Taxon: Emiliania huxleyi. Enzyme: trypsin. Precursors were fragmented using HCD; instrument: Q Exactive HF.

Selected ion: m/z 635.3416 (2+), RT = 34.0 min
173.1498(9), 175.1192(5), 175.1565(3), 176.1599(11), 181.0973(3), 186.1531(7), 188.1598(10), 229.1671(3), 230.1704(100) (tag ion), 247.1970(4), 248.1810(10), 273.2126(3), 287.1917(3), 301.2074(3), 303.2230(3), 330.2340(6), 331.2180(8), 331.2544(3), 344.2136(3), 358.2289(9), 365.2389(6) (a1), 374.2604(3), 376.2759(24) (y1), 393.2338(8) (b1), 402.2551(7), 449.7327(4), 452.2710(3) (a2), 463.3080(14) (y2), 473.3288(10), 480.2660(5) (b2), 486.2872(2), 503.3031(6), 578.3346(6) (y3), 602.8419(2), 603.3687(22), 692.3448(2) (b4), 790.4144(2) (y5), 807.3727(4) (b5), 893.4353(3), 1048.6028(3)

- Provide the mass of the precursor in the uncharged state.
  1268.669 Da. Working: subtract the proton mass 1.00728 from the m/z, then multiply by 2.

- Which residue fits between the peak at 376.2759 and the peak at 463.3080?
  Taking the difference yields 87.0321, in agreement with serine (S), residue mass 87.0320.

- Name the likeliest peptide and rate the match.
  [TMT6plex]-YSPDDSK[TMT6plex] (98%)

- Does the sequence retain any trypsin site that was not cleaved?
  None were missed.

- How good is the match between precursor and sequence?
  That is an error of +2.5 ppm, since the calculated m/z is 635.3400.